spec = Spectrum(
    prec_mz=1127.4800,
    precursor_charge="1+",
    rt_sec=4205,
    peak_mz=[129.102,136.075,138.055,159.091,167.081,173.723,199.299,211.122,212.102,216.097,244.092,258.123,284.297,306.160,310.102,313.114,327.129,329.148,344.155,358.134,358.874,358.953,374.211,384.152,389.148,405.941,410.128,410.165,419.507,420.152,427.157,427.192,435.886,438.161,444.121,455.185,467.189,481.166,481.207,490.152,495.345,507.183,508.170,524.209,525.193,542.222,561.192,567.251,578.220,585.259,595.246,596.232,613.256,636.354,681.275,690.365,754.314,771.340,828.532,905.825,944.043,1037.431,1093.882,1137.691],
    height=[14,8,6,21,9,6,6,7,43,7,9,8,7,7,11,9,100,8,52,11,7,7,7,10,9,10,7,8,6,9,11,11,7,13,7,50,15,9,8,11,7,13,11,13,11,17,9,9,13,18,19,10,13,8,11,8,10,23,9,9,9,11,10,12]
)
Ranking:
1. PNDQSAWFY (very high, 99%)
Modified residues: none
Chemical formula: C53H66N12O16
Share of listed intensity explained: 43%
Cleavages seen: 6 of 8
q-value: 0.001
Protein: Geranylgeranyl transferase type-2 subunit alpha (RABGGTA, Q92696)
Location: 223-231
Stretches of unproven order: P1-N2, F8-Y9
Identified fragments: 327.129 (b3) | 455.185 (b4) | 212.102 (b2) | 159.091 (imm. W) | 595.246 (b6-H2O) | 585.259 (a6) | 542.222 (b5) | 524.209 (b5-H2O) | 613.256 (b6) | 438.161 (b4-NH3) | 525.193 (b5-NH3) | 427.192 (a4) | 358.134 (NDQ internal) | 596.232 (b6-NH3) | 329.148 (y2) | 136.075 (imm. Y)

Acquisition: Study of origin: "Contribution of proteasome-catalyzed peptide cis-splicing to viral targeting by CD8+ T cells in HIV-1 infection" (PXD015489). The sample was obtained from Homo sapiens. Experimental condition: strain: C8166; material: T cell line cells; treatment: uninfected; extract: HLA class I-bound peptides (W6/32 immunoprecipitation). The spectra come from peptides that were not subjected to protease digestion. The data come from Orbitrap Fusion Lumos.